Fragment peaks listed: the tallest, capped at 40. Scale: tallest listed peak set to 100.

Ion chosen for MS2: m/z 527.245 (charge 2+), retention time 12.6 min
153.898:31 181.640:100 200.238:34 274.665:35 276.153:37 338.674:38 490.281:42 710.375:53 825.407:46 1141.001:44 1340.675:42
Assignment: NNDGYTIEK
Posterior probability: 99%
Also possible: none found
Modified residues: none
Calculated mass: 1052.4775 Da
Intensity explained: 36%
Bonds covered: 4 of 8
Observed mass: 1052.475 Da
Labelled peaks: y6 710.375; y7 825.407; y4 490.281; y2 276.153

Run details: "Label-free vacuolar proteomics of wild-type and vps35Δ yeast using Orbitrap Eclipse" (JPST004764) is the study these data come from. The material is from Saccharomyces cerevisiae. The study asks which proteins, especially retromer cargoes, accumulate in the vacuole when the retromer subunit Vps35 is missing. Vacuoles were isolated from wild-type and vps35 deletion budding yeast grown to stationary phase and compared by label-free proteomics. Conditions of this sample: strain: BY4741; material: isolated vacuoles; genotype: wild type; time: stationary phase. For digestion, trypsin was used. Note that the data were acquired on Orbitrap Eclipse with HCD fragmentation.